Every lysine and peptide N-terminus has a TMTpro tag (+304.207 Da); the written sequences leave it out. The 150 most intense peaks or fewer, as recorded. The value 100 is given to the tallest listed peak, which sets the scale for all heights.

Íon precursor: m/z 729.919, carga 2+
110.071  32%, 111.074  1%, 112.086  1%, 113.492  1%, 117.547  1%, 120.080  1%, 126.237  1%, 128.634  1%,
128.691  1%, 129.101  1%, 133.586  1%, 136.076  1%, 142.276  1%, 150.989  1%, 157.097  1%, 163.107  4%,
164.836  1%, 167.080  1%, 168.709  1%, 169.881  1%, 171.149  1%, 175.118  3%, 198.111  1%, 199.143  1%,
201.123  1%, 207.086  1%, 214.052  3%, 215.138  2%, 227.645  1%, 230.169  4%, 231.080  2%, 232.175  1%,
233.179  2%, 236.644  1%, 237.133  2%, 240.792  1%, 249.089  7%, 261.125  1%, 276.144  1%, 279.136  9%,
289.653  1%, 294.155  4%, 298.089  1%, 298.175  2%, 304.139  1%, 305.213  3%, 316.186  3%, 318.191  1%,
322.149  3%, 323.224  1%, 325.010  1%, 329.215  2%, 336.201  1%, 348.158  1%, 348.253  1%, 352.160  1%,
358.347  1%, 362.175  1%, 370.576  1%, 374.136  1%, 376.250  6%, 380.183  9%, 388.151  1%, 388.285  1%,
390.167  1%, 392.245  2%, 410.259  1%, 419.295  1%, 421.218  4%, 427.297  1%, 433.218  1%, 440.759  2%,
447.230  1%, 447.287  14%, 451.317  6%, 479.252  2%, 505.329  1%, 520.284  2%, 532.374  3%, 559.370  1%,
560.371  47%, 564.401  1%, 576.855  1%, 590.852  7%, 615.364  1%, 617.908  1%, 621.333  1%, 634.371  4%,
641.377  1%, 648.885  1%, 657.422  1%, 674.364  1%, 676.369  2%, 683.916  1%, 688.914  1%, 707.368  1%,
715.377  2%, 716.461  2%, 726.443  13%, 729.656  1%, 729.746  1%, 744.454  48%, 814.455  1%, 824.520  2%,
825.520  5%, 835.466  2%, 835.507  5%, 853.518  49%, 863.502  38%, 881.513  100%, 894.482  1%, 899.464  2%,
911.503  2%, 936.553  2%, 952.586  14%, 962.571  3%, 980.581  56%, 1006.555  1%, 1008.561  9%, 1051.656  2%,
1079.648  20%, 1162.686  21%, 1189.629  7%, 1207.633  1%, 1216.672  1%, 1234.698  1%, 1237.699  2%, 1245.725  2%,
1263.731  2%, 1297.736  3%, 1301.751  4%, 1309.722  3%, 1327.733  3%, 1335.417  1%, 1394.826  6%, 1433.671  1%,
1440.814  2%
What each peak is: 110.071 = imm(H); 111.074 = imm(H) 13C; 171.149 = int(VV-CO); 199.143 = int(VV); 201.123 = int(VT); 215.138 = y2-CH4SO; 231.080 = int(TM(ox)-H2O); 237.133 = int(HV); 249.089 = int(TM(ox)); 261.125 = y2-H2O; 279.136 = y2; 298.175 = int(LPS); 304.139 = int(PSH-H2O); 305.213 = whole tag; 316.186 = y3-CH4SO; 322.149 = int(PSH); 336.201 = int(HVV); 348.158 = int(VTM(ox)); 348.253 = a1; 362.175 = y3-H2O; 376.250 = b1; 380.183 = y3; 419.295 = a2; 421.218 = int(PSHV); 447.287 = b2; 479.252 = y4; 520.284 = int(PSHVV); 532.374 = a3; 560.371 = b3; 590.852 = b9++; 621.333 = int(PSHVVT); 657.422 = b4; 715.377 = y6; 716.461 = a5; 726.443 = b5-H2O; 744.454 = b5; 835.466 = y8-CH4SO; 853.518 = a6; 863.502 = b6-H2O; 881.513 = b6; 899.464 = y8; 952.586 = a7; 962.571 = b7-H2O; 980.581 = b7; 1051.656 = a8; 1079.648 = b8; 1162.686 = b9-H2O; 1263.731 = b10-CH4SO; 1309.722 = b10-H2O; 1327.733 = b10
Assignment: AALPSHVVTM(ox)L [99%]
Theoretical neutral mass: 1457.8237 Da | Explained intensity: 79% | Backbone bonds with an ion: 10 of 10 | Measured neutral mass: 1457.823 Da | Cleavage: one end was not made by the enzyme | Residues the ladder does not order: none

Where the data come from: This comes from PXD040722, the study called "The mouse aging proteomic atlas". Species: Mus musculus. The protein sample was treated with trypsin for digestion. Data acquired on Orbitrap Fusion Lumos.